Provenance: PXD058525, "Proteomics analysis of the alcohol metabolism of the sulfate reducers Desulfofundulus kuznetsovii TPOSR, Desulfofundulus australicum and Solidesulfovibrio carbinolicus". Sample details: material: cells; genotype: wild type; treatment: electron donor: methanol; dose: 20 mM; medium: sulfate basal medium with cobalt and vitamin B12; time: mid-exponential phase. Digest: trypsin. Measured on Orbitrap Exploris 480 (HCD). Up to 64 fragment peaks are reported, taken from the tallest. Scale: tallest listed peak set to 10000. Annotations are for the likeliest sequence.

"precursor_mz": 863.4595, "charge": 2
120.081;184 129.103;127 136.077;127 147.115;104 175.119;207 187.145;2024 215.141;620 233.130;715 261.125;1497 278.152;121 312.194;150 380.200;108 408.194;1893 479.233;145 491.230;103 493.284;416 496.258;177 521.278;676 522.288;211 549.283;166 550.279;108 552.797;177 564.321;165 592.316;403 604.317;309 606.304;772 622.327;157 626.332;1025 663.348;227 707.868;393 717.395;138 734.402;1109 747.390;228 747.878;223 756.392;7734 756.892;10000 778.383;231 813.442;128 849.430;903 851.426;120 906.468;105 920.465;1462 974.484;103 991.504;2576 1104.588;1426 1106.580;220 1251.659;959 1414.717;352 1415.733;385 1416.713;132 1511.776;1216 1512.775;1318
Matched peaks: y_1 at 175.119, y_5 at 549.283, y_6 at 606.304, y_7 at 734.402, y_8 at 849.430, y_9 at 920.465, y_10 at 991.504, y_10^2 at 496.258, y_11 at 1104.588, y_11^2 at 552.797, y_12 at 1251.659, y_12^2 at 626.332, y_13 at 1414.717, y_13^2 at 707.868, y_14 at 1511.776, y_14^2 at 756.392, b_2 at 215.141, b_3 at 312.194, b_5 at 622.327, y_14-H2O^2 at 747.390, y_14-NH3^2 at 747.878, b_5-H2O at 604.317, b_6-H2O at 717.395, a_2 at 187.145, PY-CO internal at 233.130, PY internal at 261.125, PYF internal at 408.194, IPYF internal at 521.278, PYFIA internal at 592.316, imm F at 120.081, imm Y at 136.077, y_14^2+i at 756.892, y_13+i at 1415.733, y_14+i at 1512.775
Sequences that fit: {"TIPYFIAADKGGMVSR": 0.99}
Elemental formula: C78H124N20O22S
Monoisotopic mass: 1724.8920 Da
Explained intensity: 94%
Source protein: Uncharacterized protein (C3Y92_01315, A0A4P6HLI5)
Precursor neutral mass: 1724.904 Da